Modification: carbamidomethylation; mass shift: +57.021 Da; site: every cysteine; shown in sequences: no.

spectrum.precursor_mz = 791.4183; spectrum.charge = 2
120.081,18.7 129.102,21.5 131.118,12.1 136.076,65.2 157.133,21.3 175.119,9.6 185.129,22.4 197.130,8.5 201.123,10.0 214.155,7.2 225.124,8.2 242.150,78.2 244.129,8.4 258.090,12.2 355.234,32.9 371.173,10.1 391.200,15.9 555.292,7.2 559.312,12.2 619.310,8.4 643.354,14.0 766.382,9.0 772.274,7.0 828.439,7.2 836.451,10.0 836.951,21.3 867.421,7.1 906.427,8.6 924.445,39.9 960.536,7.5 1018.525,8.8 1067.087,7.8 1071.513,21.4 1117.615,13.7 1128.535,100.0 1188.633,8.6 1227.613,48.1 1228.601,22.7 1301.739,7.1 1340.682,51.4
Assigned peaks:
m/z 175.119: y1
m/z 391.200: y3
m/z 619.310: y5
m/z 766.382: y6
m/z 867.421: y7
m/z 924.445: y8
m/z 1071.513: y9
m/z 1128.535: y10
m/z 1227.613: y11
m/z 1340.682: y12
m/z 242.150: b2
m/z 355.234: b3
m/z 906.427: y8-H2O
m/z 225.124: b2-NH3
m/z 214.155: a2
m/z 120.081: imm F
Top hit: IQLVGFGTFEVSER (prob. 99%)
Chemical formula: C72H112N18O22 | Monoisotopic mass: 1580.8199 Da | Precursor error: +1.4 ppm | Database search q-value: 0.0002 | Source protein: DNA-binding protein HU (hup, B0MEU3) | Taxon: Anaerostipes caccae | Measured neutral mass: 1580.822 Da

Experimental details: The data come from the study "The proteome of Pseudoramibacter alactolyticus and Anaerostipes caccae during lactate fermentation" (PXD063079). The study covers Anaerostipes caccae and Pseudoramibacter alactolyticus. Sample conditions: material: cells; time: mid-exponential phase. Enzyme: trypsin. The instrument in this experiment was Q Exactive; ions were fragmented by HCD.